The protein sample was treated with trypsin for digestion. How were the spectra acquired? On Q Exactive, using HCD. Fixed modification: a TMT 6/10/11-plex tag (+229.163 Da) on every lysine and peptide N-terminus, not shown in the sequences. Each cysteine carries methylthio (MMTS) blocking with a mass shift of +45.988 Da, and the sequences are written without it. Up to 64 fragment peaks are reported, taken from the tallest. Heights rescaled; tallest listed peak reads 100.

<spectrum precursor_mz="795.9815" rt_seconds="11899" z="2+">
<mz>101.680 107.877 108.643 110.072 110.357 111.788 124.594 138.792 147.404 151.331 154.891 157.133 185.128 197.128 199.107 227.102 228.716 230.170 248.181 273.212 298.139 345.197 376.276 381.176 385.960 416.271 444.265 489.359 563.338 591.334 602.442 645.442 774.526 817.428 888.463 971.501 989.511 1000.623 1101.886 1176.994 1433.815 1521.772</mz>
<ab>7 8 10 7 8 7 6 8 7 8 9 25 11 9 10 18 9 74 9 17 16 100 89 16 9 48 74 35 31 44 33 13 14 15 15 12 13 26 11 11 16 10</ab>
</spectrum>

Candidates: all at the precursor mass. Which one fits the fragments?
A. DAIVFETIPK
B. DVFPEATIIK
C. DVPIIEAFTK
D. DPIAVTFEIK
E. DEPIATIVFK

B, which is DVFPEATIIK. Series b and y, matched ions: 2 for A, 11 for B, 3 for C, 3 for D and 2 for E.

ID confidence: secure
Ions assigned: int(PE-28) (199.107); int(PE) (227.102); whole tag (230.170); int(PEA) (298.139); b1 (345.197); y1 (376.276); a2 (416.271); b2 (444.265); y2 (489.359); a3 (563.338); b3 (591.334); y3 (602.442); y5 (774.526); b5 (817.428); b6 (888.463); b7-18 (971.501); b7 (989.511); y7 (1000.623)